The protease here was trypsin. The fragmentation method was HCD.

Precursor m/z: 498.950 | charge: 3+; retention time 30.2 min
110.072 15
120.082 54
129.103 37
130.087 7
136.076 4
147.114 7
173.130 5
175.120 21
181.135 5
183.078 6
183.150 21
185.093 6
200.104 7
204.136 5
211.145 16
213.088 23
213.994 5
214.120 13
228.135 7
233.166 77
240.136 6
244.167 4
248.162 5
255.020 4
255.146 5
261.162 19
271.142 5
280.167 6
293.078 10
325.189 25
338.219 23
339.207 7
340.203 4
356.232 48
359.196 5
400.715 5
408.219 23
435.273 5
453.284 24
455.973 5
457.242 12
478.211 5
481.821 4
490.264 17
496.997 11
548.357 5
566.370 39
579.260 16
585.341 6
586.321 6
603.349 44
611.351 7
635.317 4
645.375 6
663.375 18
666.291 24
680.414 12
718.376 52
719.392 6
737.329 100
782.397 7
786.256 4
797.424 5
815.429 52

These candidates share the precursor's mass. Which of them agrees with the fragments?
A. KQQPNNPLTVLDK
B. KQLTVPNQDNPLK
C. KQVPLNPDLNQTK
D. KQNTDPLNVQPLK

It is C, KQVPLNPDLNQTK. Ion types: b and y; matched: 1 for A, 2 for B, 11 for C and 2 for D.

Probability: 0.99
Matched peaks: 120.082 -> b(2)-18^2; 129.103 -> y(1)-18; 130.087 -> y(1)-17; 147.114 -> y(1); 240.136 -> b(2)-17; 248.162 -> y(2); 325.189 -> int QVP; 338.219 -> b(3)-18; 339.207 -> b(3)-17; 356.232 -> b(3); 359.196 -> y(3)-17; 408.219 -> y(7)^2; 435.273 -> b(4)-18; 453.284 -> b(4); 457.242 -> int LNQT; 490.264 -> y(4); 548.357 -> b(5)-18; 566.370 -> b(5); 585.341 -> y(5)-18; 586.321 -> y(5)-17; 603.349 -> y(5); 680.414 -> b(6); 718.376 -> y(6); 797.424 -> y(7)-18; 815.429 -> y(7)